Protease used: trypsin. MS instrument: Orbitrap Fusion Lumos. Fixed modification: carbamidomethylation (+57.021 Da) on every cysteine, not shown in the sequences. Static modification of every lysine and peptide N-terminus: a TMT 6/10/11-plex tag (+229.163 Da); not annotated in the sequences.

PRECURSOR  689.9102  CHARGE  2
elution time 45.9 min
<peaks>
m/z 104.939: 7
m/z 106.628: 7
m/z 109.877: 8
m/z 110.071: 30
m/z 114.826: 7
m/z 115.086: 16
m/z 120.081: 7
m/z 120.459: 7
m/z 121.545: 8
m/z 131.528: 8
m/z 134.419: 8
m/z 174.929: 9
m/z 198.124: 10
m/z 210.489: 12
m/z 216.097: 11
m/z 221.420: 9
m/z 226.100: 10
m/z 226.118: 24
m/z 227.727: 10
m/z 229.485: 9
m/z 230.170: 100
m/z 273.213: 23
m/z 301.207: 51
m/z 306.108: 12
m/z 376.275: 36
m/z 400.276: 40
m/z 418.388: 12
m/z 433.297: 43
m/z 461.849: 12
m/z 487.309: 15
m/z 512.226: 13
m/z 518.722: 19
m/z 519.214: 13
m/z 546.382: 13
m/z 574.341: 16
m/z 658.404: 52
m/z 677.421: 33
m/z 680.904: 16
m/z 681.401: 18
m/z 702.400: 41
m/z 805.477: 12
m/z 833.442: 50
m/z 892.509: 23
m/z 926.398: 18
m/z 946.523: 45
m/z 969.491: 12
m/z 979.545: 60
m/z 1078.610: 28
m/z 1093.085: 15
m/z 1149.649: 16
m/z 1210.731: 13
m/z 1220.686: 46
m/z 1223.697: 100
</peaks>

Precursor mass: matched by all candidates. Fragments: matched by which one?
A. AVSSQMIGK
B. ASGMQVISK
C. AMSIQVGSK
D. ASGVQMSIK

Answer: A
Compare the matched b and y ions: 15 for A, 3 for B, 3 for C and 3 for D.

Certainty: high, 99%
Annotated peaks: 216.097 = int. SQ, 230.170 = cleaved tag, 273.213 = a1, 301.207 = b1, 376.275 = y1, 400.276 = b2, 433.297 = y2, 487.309 = b3, 546.382 = y3, 574.341 = b4, 677.421 = y4, 680.904 = prec-H2O++, 681.401 = prec-NH3++, 702.400 = b5, 805.477 = y5, 833.442 = b6, 892.509 = y6, 946.523 = b7, 979.545 = y7, 1078.610 = y8